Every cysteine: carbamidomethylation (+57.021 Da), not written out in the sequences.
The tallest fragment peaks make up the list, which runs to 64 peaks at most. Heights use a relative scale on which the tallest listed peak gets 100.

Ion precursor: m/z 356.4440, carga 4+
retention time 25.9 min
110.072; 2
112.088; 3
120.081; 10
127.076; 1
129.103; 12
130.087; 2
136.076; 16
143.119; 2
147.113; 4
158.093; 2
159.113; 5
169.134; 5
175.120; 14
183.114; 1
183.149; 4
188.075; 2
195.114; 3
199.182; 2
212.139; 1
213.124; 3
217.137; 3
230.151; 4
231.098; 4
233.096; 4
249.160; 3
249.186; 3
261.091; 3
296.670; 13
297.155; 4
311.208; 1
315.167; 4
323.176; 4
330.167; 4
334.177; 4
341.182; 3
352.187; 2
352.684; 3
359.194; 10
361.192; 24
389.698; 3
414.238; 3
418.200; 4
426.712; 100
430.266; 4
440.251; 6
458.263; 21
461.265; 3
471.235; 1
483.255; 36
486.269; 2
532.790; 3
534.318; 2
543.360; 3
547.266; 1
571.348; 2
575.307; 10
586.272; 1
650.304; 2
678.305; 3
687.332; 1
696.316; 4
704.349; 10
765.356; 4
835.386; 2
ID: KTEVLMENFRR
How sure: 99%
PTMs: none; Theoretical neutral mass: 1421.7449 Da; Backbone bonds with an ion: 7 of 10; From protein: RuvB-like 1 (RUVBL1, Q9Y265); Residues: 108-118; Precursor neutral mass: 1421.747 Da; Order not shown by the fragments: K1-T2, N8-R10
Peak labels:
426.712 y(6)^2+
483.255 y(7)^2+
361.192 y(5)^2+
458.263 b(4)
175.120 y(1)
296.670 y(4)^2+
704.349 y(5)-NH3
120.081 immonium F
575.307 y(4)-NH3
359.194 b(3)
440.251 b(4)-H2O
430.266 a(4)
233.096 internal ME-CO
330.167 internal TEV
231.098 internal TE
230.151 b(2)
418.200 y(6)-NH3^2+
213.124 b(2)-NH3
461.265 y(3)-NH3
112.088 immonium R-NH3
261.091 internal ME
341.182 b(3)-H2O
532.790 y(8)^2+
571.348 b(5)
352.187 precursor-NH3^4+
835.386 y(6)-NH3
158.093 y(1)-NH3
212.139 b(2)-H2O
547.266 internal ENFR

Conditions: The specimen is from Homo sapiens. For digestion, trypsin was used. Fragmented using HCD.